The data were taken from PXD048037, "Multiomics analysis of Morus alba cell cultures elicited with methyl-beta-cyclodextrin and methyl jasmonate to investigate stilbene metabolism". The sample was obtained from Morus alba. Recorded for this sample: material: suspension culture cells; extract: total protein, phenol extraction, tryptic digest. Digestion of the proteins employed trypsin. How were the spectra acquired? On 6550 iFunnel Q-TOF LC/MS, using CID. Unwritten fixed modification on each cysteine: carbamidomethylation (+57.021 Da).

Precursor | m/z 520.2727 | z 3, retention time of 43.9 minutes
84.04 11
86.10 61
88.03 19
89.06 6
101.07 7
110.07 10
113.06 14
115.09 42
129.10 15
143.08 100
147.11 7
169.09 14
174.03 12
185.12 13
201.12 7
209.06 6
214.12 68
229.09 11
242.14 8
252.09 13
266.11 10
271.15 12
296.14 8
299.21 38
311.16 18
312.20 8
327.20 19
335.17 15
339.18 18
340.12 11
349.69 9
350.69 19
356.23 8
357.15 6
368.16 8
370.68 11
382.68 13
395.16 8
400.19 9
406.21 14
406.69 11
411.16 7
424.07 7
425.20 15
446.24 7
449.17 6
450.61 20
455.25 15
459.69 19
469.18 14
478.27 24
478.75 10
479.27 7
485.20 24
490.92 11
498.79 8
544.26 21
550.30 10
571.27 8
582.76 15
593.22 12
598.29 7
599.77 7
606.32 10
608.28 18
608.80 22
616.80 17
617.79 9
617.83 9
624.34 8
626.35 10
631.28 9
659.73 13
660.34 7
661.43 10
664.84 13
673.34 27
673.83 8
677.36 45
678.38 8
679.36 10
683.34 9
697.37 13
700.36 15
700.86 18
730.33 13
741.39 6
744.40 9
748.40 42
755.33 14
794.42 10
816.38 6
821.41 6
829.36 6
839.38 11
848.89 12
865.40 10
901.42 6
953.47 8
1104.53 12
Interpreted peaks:
  478.27 y4
  606.32 y5
  677.36 y6
  339.18 y6 2+
  748.40 y7
  1104.53 y10
  616.80 y12 2+
  673.34 y13 2+
  143.08 b2
  214.12 b3
  327.20 b4
  455.25 b6
  683.34 b8
  953.47 b11
  129.10 y1-H2O
  660.34 y6-NH3
  544.26 y10-NH3 2+
  608.28 y12-NH3 2+
  664.84 y13-NH3 2+
  700.36 y14-NH3 2+
  865.40 b10-NH3
  115.09 a2
  299.21 a4
  229.09 internal NN
  84.04 Q-NH3 immonium
  86.10 L/I immonium
  101.07 Q immonium
  700.86 y14-NH3 2+ 13C
Sequence: AAAIGANNQAAQSMLK [99%]
Monoisotopic mass: 1557.7933 Da; Error: +1.9 ppm; Cleavages seen: 9 of 15; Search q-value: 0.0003; Order not fixed by the main ion series: G5-A6, S13-K16